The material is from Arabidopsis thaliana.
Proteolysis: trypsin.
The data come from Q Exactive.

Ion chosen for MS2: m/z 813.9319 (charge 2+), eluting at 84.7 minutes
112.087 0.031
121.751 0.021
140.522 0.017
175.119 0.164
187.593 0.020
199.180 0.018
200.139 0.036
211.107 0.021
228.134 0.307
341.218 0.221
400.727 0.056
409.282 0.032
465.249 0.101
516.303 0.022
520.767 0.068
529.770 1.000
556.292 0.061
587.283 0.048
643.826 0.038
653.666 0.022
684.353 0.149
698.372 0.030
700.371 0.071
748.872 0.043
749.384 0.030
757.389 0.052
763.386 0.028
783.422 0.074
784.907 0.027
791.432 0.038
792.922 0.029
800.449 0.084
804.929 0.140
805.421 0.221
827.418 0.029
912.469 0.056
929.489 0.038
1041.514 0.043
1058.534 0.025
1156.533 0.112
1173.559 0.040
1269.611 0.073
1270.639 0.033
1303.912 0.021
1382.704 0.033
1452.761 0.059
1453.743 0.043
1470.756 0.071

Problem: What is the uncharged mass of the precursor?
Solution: 1625.849 Da; that is (m/z − 1.00728) times 2.

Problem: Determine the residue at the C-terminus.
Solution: R (arginine).

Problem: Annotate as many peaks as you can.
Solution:
175.119 → y1 +R
516.303 → y4 +GQR
800.449 → y8
400.727 → y8 2+
929.489 → y9 +E
465.249 → y9 2+
1058.534 → y10 +E
529.770 → y10 2+
1173.559 → y11 +D
587.283 → y11 2+
643.826 → y12 2+ +L
700.371 → y13 2+ +L
757.389 → y14 2+ +N
228.134 → b2 +IN
341.218 → b3 +L
698.372 → b6 +LDE
827.418 → b7 +E
556.292 → y5-NH3
684.353 → y7-NH3
783.422 → y8-NH3
912.469 → y9-NH3
1041.514 → y10-NH3
520.767 → y10-H2O 2+
1156.533 → y11-NH3
1269.611 → y12-NH3
1382.704 → y13-NH3
748.872 → y14-NH3 2+
211.107 → b2-NH3
200.139 → a2
804.929 → precursor-H2O 2+
805.421 → precursor-NH3 2+
112.087 → Imm-R-NH3

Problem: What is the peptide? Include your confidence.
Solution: INLLDEEVGAGGQRR (confidence 99%)

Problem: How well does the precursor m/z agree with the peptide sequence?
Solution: The error is +0.4 ppm relative to the theoretical m/z of 813.9315.